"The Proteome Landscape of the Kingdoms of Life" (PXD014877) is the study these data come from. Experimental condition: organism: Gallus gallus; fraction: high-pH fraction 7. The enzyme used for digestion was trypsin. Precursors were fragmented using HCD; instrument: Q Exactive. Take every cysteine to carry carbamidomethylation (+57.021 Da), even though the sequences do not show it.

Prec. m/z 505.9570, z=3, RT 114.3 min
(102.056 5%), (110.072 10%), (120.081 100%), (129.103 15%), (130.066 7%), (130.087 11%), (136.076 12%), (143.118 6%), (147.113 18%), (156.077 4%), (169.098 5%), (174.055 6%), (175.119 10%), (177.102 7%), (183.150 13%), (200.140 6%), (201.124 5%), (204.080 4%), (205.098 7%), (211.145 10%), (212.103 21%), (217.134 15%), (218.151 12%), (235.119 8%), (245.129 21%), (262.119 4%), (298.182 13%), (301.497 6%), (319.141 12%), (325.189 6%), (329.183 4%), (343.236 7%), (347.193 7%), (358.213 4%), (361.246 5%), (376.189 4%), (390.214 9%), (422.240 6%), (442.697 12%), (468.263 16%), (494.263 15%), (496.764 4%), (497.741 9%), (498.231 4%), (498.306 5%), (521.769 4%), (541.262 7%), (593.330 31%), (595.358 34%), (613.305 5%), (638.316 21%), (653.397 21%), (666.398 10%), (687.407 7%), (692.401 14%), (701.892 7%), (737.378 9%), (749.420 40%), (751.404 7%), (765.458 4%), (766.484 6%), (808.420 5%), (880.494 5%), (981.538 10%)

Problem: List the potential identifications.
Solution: {"IPPNITDVAPHLTK": "99%"}

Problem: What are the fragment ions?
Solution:
| m/z | ion |
|---|---|
| 110.07 | imm(H) |
| 129.10 | y1-H2O |
| 130.09 | y1-NH3 |
| 147.11 | y1 |
| 183.15 | a2 |
| 211.15 | b2 |
| 298.18 | y5++ |
| 325.19 | y6-NH3++ |
| 329.18 | NIT internal |
| 343.24 | y3-H2O |
| 361.25 | y3 |
| 422.24 | b4 |
| 468.26 | y13+++ |
| 498.31 | y4 |
| 541.26 | PNITD internal |
| 595.36 | y5 |
| 638.32 | PPNITD internal |
| 666.40 | y6 |
| 701.89 | y13++ |
| 751.40 | b7 |
| 765.46 | y7 |
| 880.49 | y8 |
| 981.54 | y9 |
Further peaks fit a co-eluting peptide: GGFGVVFEAK [z=2] - y2 218.15, b3 262.12, b4 319.14, y3 347.19, y4 494.26, y5 593.33, y6 692.40, y7 749.42